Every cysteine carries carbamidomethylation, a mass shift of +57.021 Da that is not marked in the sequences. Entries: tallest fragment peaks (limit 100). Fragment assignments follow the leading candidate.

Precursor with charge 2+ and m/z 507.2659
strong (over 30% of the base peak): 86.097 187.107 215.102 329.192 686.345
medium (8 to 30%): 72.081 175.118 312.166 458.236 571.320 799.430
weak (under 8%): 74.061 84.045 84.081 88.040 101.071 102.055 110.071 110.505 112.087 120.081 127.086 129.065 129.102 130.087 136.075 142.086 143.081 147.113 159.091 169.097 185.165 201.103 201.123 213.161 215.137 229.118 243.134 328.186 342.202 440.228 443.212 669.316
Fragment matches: {"175.12": "y1", "329.19": "y3", "458.24": "y4", "571.32": "y5", "686.35": "y6", "799.43": "y7", "215.10": "b2", "328.19": "b3", "443.21": "b4", "312.17": "y3-NH3", "440.23": "y4-H2O", "669.32": "y6-NH3", "88.04": "a1", "187.11": "a2", "185.17": "int. VL-CO", "201.12": "int. LD-CO", "213.16": "int. VL", "215.14": "int. LE-CO", "229.12": "int. LD", "243.13": "int. LE", "342.20": "int. LDL", "72.08": "imm. V", "84.05": "imm. E-H2O", "86.10": "imm. L/I", "102.06": "imm. E", "112.09": "imm. R-NH3"}
Sequence: DVLDLEPGR [99%]
Modifications: none
Calculated monoisotopic mass: 1012.5189 Da
Precursor error: -1.7 ppm
Cleavages seen: 6 of 8
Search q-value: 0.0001
Precursor neutral mass: 1012.517 Da
Residues whose order the peaks leave open: D1-V2, P7-G8

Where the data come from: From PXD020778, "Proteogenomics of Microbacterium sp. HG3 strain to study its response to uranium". organism=Microbacterium sp. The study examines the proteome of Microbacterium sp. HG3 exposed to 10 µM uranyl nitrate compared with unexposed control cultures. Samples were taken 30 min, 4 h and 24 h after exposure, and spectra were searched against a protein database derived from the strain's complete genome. Sample conditions: strain: HG3. Proteins were proteolysed with trypsin. Instrument used: Q Exactive HF.